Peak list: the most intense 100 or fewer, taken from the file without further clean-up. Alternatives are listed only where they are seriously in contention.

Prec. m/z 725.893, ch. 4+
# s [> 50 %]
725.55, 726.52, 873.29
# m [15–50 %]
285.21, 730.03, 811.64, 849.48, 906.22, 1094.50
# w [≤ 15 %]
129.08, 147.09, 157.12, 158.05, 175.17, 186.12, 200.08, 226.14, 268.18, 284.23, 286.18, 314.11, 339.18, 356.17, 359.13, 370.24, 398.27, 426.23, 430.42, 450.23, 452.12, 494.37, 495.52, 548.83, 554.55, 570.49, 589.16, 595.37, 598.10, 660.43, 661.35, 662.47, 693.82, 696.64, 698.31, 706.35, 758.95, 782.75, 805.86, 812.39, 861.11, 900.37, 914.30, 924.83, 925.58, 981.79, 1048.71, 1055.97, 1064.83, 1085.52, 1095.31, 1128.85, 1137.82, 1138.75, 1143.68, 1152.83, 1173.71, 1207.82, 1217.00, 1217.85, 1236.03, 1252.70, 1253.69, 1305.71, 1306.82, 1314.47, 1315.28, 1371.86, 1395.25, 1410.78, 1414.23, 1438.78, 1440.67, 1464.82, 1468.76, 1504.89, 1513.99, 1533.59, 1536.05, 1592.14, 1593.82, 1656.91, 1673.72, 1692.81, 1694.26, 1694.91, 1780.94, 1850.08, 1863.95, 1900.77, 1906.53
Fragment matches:
y1	147.09
y2	284.23
y4	494.37
y9	1048.71
y10 2+	589.16
y15 2+	861.11
y17 2+	981.79
y19 2+	1094.50
y19 3+	730.03
y20 2+	1137.82
y20 3+	758.95
y21 3+	782.75
y22 2+	1217.00
y23 3+	849.48
y25 3+	906.22
b2	186.12
b3	285.21
b4	356.17
b19 3+	661.35
b20 2+	1055.97
b24 2+	1252.70
y1-H2O	129.08
y20-H2O 2+	1128.85
y22-H2O 2+	1207.82
b3-NH3	268.18
b4-NH3	339.18
a2	158.05
y22-H2O 3+ or y22-NH3 3+	805.86
b9 or y22 3+	811.64
b25 3+ or y24 3+	873.29
Interpretation: NAVALSASPQLKEAQSEKEEAPKPLHK
Certainty: 99%
PTMs: none | Chemical formula: C126H210N36O42 | Explained intensity: 51% | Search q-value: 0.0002 | Order taken from the database: N1-A2, P9-Q10, L11-K12, E13-E17, A21-K23

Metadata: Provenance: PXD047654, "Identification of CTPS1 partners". Sample species: Homo sapiens. Sample details: strain: HEK293T; material: cells; extract: GFP-Trap immunoprecipitate, on-bead tryptic digest. For digestion, trypsin was used. Acquired on Orbitrap Fusion with HCD. Expect fragment mass errors of up to 0.5 m/z.